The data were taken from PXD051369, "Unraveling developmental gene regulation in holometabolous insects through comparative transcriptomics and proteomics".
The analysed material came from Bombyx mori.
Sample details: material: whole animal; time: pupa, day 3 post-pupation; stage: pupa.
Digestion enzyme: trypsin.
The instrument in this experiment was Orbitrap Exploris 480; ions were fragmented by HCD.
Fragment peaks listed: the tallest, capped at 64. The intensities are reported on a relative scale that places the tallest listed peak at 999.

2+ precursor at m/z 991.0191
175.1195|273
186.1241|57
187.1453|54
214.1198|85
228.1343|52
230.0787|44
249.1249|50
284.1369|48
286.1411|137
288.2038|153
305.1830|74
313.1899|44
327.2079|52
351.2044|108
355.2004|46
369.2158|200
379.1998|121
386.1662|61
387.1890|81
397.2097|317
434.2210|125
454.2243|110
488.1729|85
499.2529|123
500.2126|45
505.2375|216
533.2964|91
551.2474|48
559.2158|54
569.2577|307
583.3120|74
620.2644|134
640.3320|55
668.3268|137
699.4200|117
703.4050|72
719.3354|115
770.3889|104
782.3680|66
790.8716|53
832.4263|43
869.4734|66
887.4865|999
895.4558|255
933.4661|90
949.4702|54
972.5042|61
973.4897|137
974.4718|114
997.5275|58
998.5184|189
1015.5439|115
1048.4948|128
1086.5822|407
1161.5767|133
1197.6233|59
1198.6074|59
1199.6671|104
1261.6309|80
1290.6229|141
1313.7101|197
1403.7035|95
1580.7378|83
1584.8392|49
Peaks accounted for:
internal VN-CO 186.1241
internal VN 214.1198
internal NI 228.1343
internal IGD 286.1411
y3 305.1830
internal IAQ 313.1899
internal PSGL 355.2004
a4 369.2158
b4-H2O 379.1998
internal GDVN 386.1662
internal TIGD 387.1890
b4 397.2097
y4 434.2210
y5 533.2964
b6-H2O 551.2474
b6 569.2577
internal PSGLVE 583.3120
a7 640.3320
b7 668.3268
y7 703.4050
b8 782.3680
y9-H2O 869.4734
y9 887.4865
b9 895.4558
b10-NH3 949.4702
y10-H2O 997.5275
y10-NH3 998.5184
y10 1015.5439
y11 1086.5822
y12 1199.6671
y13 1313.7101
y16 1584.8392
Top candidate: [-17.0265]-QATIGDVNIAQPSGLVESAK
Confidence: high, 99%
Modified residues: cyclisation to pyroglutamate on the N-terminus | Precursor error: +3.7 ppm | Bond coverage: 11 of 19 | Precursor neutral mass: 1980.024 Da | Order taken from the database: Q1-I4, G5-D6, P12-S13, G14-L15, S18-K20